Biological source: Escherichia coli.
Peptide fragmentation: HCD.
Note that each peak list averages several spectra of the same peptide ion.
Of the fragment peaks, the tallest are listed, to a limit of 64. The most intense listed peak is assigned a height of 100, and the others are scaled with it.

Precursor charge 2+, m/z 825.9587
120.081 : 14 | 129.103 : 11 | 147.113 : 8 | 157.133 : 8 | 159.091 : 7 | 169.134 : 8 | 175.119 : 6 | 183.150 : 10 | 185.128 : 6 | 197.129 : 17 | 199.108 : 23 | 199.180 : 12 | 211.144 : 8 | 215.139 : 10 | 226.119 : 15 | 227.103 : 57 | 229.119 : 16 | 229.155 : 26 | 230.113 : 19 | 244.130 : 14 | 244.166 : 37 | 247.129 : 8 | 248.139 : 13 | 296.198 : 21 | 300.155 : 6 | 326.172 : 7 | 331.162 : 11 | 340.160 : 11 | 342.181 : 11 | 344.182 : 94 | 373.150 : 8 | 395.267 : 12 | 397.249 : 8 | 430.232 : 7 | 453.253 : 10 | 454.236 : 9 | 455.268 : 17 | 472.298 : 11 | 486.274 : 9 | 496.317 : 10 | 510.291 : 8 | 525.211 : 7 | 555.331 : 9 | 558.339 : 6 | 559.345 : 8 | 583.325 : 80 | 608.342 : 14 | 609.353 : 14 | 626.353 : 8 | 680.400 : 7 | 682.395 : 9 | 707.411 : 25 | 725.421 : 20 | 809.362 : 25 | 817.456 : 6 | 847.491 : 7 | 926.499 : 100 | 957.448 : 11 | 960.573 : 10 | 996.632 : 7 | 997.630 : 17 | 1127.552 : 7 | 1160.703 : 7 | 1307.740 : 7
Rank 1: QFNTSIIVYLIDPK, probability 90%
Explained intensity: 12%
Matched peaks: 147.113 y1, 244.166 y2, 847.491 y7, 960.573 y8, 1160.703 y10, 129.103 y1-H2O, 373.150 b3-NH3, 248.139 a2, 817.456 p-NH3^2+, 120.081 imm. F